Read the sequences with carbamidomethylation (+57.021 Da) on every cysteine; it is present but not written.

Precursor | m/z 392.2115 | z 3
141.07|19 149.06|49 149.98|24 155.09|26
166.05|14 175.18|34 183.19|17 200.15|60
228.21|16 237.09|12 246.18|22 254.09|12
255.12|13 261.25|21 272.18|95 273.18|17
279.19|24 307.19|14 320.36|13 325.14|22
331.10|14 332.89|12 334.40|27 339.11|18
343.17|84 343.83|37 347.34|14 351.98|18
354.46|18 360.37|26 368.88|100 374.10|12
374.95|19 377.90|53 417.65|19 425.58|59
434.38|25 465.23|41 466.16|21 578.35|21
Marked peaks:
y1 +R	175.18
y2 +P	272.18
y6 2+	417.65
b2 +NI	228.21
y2-NH3	255.12
y5-H3PO4 2+	320.36
a2	200.15
y6-H3PO4 2+ or y5 2+	368.88
Ranked matches:
1. NILPQRT[Phospho]PR	fairly high, 95%
PTMs: phosphorylation on T7
Chemical formula: C47H84N17O16P
Calculated mass: 1173.6020 Da
Mass error: +9.1 ppm
Bond coverage: 4 of 8
Protein: Nucleolar protein NET1 (NET1, P47035)
Location: 670-678
Taxon: Saccharomyces cerevisiae
Observed mass: 1173.613 Da
Residues whose order the peaks leave open: N1-I2, P4-T7

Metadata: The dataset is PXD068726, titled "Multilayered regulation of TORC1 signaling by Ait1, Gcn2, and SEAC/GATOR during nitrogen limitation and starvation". Organism(s): Saccharomyces cerevisiae. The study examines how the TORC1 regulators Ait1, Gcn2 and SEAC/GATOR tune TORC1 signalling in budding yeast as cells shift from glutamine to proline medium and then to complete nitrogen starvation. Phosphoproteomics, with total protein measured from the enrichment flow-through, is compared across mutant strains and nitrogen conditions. Cleavage enzyme: trypsin. The spectra were recorded on Orbitrap Fusion Lumos. Fragments were measured at unit resolution, so match them within 0.5 m/z.